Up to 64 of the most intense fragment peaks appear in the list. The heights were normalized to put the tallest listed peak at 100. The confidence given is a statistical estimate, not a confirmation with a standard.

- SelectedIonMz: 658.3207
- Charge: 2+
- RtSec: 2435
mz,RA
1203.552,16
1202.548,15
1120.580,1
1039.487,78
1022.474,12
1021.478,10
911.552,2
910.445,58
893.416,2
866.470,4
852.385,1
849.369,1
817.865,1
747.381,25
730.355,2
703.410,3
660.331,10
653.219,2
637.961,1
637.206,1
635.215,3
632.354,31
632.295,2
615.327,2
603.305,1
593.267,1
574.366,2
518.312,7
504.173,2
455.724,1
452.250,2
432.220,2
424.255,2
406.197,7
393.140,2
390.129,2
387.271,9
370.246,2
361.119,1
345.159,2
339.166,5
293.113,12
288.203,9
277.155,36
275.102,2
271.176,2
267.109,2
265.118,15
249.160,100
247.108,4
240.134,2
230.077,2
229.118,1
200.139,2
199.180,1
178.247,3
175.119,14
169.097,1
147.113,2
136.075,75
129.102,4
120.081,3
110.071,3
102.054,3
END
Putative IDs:
#1 LYEYDNMVLR [99%]
Molecular formula: C59H90N14O18S; Calculated monoisotopic mass: 1314.6278 Da; Precursor error: -0.7 ppm; Measured neutral mass: 1314.627 Da
Peak identities: 249.160 = a2+, 1039.487 = y8+, 136.075 = immonium Y, 910.445 = y7+, 277.155 = b2+, 632.354 = y5+, 747.381 = y6+, 1203.552 = y9+ isotope, 1202.548 = y9+, 265.118 = internal YE-CO, 175.119 = y1+, 293.113 = internal YE, 1022.474 = y8-H2O+ isotope, 1021.478 = y8-H2O+, 387.271 = y3+, 288.203 = y2+, 406.197 = b3+, 518.312 = y4+, 102.054 = immonium E, 393.140 = internal YDN, 275.102 = internal YE-H2O, 893.416 = y7-NH3+, 230.077 = internal DN, 730.355 = y6-NH3+, 370.246 = y3-NH3+, 345.159 = internal NMV, 615.327 = y5-NH3+, 271.176 = y2-NH3+, 361.119 = internal DNM, 593.267 = y9-NH3++, 455.724 = y7++

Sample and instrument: Sample organism: Prevotella intermedia ATCC 25611 = DSM 20706. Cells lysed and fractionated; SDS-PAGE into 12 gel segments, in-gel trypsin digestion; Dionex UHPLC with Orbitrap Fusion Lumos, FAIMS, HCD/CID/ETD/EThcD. Sample details: strain: ATCC 25611. The protein sample was treated with trypsin for digestion. Data were collected on Orbitrap Fusion Lumos.